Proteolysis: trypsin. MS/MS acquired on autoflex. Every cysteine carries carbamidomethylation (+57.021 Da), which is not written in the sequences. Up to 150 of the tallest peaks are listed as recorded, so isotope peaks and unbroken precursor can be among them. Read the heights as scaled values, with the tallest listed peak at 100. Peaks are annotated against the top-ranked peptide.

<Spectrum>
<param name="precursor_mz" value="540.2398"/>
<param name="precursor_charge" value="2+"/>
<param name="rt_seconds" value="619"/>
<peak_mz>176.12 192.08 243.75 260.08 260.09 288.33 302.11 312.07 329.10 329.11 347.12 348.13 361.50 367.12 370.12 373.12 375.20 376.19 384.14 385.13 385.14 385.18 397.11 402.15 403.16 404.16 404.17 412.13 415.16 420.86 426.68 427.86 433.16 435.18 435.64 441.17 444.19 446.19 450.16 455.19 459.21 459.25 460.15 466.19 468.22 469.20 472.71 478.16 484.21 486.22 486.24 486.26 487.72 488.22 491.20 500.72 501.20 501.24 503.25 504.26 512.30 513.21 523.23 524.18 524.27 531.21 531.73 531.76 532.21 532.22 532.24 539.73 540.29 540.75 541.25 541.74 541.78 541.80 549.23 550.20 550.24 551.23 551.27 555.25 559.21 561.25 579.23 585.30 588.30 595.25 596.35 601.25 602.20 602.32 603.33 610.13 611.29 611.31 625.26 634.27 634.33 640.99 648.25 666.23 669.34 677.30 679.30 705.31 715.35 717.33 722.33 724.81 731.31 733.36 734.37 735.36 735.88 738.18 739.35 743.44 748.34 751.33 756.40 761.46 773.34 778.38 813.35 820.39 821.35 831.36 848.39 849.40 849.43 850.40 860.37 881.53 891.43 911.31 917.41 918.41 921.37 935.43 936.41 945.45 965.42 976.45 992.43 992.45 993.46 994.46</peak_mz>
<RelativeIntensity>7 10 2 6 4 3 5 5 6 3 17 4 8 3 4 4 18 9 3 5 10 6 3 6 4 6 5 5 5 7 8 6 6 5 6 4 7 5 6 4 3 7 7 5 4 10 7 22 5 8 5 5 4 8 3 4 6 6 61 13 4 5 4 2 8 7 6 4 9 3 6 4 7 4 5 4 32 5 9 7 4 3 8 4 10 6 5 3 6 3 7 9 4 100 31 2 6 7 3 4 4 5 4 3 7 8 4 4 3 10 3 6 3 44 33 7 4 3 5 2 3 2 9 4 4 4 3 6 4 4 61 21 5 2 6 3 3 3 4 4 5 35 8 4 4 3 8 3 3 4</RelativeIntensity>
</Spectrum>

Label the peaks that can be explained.
375.20 y3 +AER
503.25 y4 +Q
602.32 y5 +V
733.36 y6 +M
848.39 y7 +D
935.43 y8 +S
468.22 y8^2
992.43 y9 +G
347.12 b4
478.16 b5 +M
486.24 y4-NH3
585.30 y5-NH3
715.35 y6-H2O
831.36 y7-NH3
917.41 y8-H2O
918.41 y8-NH3
459.21 y8-H2O^2
487.72 y9-H2O^2
329.11 b4-H2O
460.15 b5-H2O
559.21 b6-H2O
450.16 a5
531.73 prec-NH3^2
260.09 GSD internal
504.26 y4 iso1
603.33 y5 iso1
734.37 y6 iso1

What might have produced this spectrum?
SGSDMVQAER
Confidence: secure
Close rivals: nothing close

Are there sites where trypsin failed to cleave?
Count: 0.